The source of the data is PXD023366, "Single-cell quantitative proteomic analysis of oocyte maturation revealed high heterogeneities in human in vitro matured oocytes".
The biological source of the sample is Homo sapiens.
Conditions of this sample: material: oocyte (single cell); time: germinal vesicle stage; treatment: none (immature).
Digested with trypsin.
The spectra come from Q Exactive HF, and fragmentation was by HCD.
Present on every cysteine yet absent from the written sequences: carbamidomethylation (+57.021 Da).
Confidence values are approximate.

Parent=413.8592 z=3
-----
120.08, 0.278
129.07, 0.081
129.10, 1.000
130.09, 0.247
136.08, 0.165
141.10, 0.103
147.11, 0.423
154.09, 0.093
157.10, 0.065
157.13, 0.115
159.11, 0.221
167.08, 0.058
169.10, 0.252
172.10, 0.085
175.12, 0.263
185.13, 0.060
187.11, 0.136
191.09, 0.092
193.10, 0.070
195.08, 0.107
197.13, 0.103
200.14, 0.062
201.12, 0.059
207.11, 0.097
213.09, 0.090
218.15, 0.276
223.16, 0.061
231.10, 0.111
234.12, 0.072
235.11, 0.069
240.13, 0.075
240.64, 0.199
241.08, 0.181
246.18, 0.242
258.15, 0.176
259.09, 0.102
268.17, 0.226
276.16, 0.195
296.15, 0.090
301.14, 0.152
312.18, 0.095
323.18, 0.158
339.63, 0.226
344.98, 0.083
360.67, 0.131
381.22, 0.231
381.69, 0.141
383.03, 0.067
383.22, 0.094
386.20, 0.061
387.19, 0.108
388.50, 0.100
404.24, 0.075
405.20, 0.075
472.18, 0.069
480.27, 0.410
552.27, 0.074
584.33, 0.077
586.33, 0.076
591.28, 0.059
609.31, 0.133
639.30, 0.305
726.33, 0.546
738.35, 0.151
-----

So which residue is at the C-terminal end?
Arginine [R].

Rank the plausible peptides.
EESGVEEPAHR
Match probability: 0.99

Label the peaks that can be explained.
mz,ion
175.12,y1
312.18,y2
383.22,y3
480.27,y4
240.64,y4²⁺
609.31,y5
738.35,y6
259.09,b2
296.15,y5-H2O²⁺
360.67,y6-H2O²⁺
241.08,b2-H2O
231.10,a2

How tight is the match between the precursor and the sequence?
Calculated m/z 413.8582 implies an error of +2.4 ppm.

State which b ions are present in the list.
b2.